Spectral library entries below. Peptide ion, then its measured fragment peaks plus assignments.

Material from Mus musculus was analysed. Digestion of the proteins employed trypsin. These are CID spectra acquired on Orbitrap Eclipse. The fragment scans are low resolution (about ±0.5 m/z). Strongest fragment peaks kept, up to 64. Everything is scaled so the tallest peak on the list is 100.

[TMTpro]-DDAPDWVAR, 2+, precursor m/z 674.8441
197.5   2
212.5   1
272.0   1
285.2   1
381.0   1
420.4   9 <b1>
488.9   1
502.8   2
514.2   3 <y4-NH3>
529.0   1
531.3   100 <y4>
532.4   4 <y4 13C>
534.4   2
535.2   54 <b2>
536.3   5 <b2 13C>
606.3   13 <b3>
611.5   2
629.4   1
638.0   1
646.5   1
654.0   4
658.3   3
661.1   2
665.6   3
666.6   4
743.3   11 <y6>
812.8   1
814.4   63 <y7>
815.4   10 <y7 13C>
817.4   5
818.2   69 <b5>
819.2   13 <b5 13C>
841.3   2
867.5   2
911.5   3 <y8-H2O>
916.9   2
929.4   24 <y8>
930.8   1
932.9   2
974.4   3
1004.4   9 <b6>
1045.2   1
1103.4   4 <b7>
1104.0   2
1105.7   2
1117.2   2
1119.4   2
1174.7   7
1175.6   2
1176.8   4
1187.5   8
1188.6   20
1189.5   9
1190.5   4
1191.7   8
1192.5   20
1193.5   18
1194.5   13
1195.5   1
1197.0   2
1203.6   1
1215.5   1
1217.0   2
1221.4   1
Confidence in the match: near certain

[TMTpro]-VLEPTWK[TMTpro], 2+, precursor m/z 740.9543
230.3   2
305.3   4
376.3   10 <a1>
403.4   2
404.2   32 <b1>
405.1   2 <b1 13C>
451.3   17 <y1>
489.2   1
517.4   20 <b2>
518.3   2 <b2 13C>
588.7   1
618.4   4 <a3>
619.5   1
626.4   1
637.3   14 <y2>
638.4   2 <y2 13C>
645.5   3
646.4   95 <b3>
718.9   2
720.1   2
721.1   1
732.0   6 <p-H2O^2>
791.7   1
800.4   1
817.5   4 <y4-H2O>
826.5   1
834.2   2
834.8   2
835.6   100 <y4>
844.4   6 <b5>
934.1   1
946.4   8 <y5-H2O>
947.6   2
963.9   2
964.7   17 <y5>
966.3   1
1002.6   3 <a6>
1012.5   3 <b6-H2O>
1030.7   9 <b6>
1032.8   1
1077.6   48 <y6>
1078.6   9 <y6 13C>
1079.6   1
1176.7   5
1248.8   2
1249.7   3
1251.8   11
1302.7   1
1307.7   1
1308.7   1
1319.8   17
1320.8   24
1321.7   17
1322.8   8
1323.7   19
1324.7   19
1325.7   32
1326.7   23
1327.9   4
Confidence in the match: near certain